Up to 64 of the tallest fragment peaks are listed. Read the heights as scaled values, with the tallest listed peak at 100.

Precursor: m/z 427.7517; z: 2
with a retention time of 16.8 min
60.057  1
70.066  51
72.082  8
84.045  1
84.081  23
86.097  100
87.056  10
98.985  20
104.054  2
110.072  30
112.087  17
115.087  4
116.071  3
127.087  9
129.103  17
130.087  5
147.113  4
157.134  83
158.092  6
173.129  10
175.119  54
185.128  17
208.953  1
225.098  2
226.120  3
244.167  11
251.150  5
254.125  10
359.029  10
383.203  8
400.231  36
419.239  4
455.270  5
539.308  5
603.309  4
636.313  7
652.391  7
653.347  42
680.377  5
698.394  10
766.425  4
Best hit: ALNRPQR (confidence 75%)
Precursor neutral mass: 853.489 Da
Annotated peaks:
86.10 Imm-L/I
157.13 a2
175.12 y1
70.07 Imm-P
653.35 y5-NH3
400.23 y3
185.13 b2
112.09 Imm-R-NH3
87.06 Imm-N
383.20 y3-NH3
652.39 a6
158.09 y1-NH3
539.31 y4-NH3
455.27 b4
680.38 b6
766.43 y6-NH3
419.24 precursor-NH3^2+
226.12 internal-PQ
84.05 Imm-Q-NH3

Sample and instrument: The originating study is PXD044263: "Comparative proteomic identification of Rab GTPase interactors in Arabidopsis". Species of origin: Arabidopsis thaliana. Conditions of this sample: strain: Col-0; material: roots; treatment: naphthyl acetic acid; dose: 5 µM; time: 3 days after treatment (17 days growth); medium: 0.3x Murashige and Skoog, 1% sucrose, liquid; extract: anti-GFP co-immunoprecipitation of crosslinked microsomes. The peptides result from digestion with trypsin. The peptides were measured on Q Exactive.